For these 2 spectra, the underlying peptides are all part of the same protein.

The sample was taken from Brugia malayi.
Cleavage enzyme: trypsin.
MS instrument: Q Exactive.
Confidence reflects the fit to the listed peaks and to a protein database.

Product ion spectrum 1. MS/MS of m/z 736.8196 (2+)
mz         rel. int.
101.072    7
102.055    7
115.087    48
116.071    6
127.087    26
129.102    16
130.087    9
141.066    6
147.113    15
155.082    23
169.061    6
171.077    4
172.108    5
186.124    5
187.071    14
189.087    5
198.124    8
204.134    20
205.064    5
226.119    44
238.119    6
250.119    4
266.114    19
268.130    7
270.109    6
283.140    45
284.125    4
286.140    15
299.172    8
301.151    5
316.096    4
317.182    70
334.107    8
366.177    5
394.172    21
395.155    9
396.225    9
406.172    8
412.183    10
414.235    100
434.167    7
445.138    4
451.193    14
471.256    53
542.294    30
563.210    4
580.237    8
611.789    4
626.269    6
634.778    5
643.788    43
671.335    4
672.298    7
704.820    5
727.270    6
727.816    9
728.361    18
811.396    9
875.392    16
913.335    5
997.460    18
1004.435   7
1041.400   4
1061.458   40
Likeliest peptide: EGPQGEM(ox)GEAGPP(ox)GK
Reliability: 0.90
Ion assignments: 101.072: Imm-Q; 102.055: a1; 127.087: int GP-CO; 129.102: y1-H2O; 130.087: y1-NH3; 147.113: y1; 155.082: int GP; 169.061: b2-H2O; 171.077: int P(ox)G; 186.124: y2-H2O; 187.071: b2; 198.124: int PQ-CO; 204.134: y2; 205.064: int M(ox)G; 226.119: int PQ; 266.114: b3-H2O; 268.130: int GPP(ox); 283.140: int GPQ; 284.125: b3; 299.172: y3-H2O; 316.096: int GEM(ox)-H2O; 317.182: y3; 334.107: int GEM(ox); 394.172: b4-H2O; 395.155: b4-NH3; 396.225: y4-H2O; 412.183: b4; 414.235: y4; 451.193: b5-H2O; 471.256: y5; 542.294: y6; 580.237: b6-H2O; 611.789: y13-CH4SO 2+; 634.778: y13-H2O 2+; 643.788: y13 2+; 671.335: y7; 672.298: y14 2+; 704.820: p-CH4SO 2+; 727.270: b7-H2O; 727.816: p-H2O 2+; 728.361: y8; 811.396: y9-CH4SO; 875.392: y9; 913.335: b9-H2O; 997.460: y11-CH4SO; 1004.435: y10; 1041.400: b11-H2O; 1061.458: y11

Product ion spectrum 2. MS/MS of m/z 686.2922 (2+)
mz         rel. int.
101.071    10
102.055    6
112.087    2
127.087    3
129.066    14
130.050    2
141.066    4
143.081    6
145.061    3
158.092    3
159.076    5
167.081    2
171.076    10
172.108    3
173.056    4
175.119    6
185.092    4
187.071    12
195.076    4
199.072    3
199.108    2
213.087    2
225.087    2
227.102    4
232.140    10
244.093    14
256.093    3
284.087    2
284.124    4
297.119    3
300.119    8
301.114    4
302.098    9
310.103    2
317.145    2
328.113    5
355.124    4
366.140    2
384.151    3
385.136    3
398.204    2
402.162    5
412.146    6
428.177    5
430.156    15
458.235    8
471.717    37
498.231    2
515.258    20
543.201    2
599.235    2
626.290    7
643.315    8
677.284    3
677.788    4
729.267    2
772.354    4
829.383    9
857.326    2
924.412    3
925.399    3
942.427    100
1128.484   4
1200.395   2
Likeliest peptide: GADGEP(ox)GEQGPEGR
Reliability: 0.90
Ion assignments: 101.071: a2; 102.055: Imm-E; 112.087: Imm-R-NH3; 129.066: b2; 143.081: int P(ox)G-CO; 145.061: int DG-CO; 158.092: y1-NH3; 159.076: int AD-CO; 171.076: int P(ox)G; 173.056: int DG; 175.119: y1; 187.071: int AD; 199.108: int PE-CO; 227.102: int PE; 232.140: y2; 244.093: b3; 284.087: int DGE-H2O; 284.124: int GPE; 300.119: int GEP(ox); 301.114: b4; 302.098: int DGE; 402.162: a5; 412.146: b5-H2O; 428.177: int P(ox)GEQ; 430.156: b5; 458.235: y4; 471.717: y9 2+; 498.231: y5-NH3; 515.258: y5; 543.201: b6; 626.290: y6-NH3; 643.315: y6; 677.284: p-H2O 2+; 677.788: p-H2O 2+ 13C; 729.267: b8; 772.354: y7; 829.383: y8; 857.326: b9; 924.412: y9-H2O; 925.399: y9-NH3; 942.427: y9; 1128.484: y11

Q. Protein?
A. Bm2854 (Bm2854, A0A0K0J7S1).

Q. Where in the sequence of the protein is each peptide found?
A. EGPQGEMGEAGPPGK (153-167), GADGEPGEQGPEGR (237-250).

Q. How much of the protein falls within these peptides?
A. Residue count: 29 covered of 300 total (10%).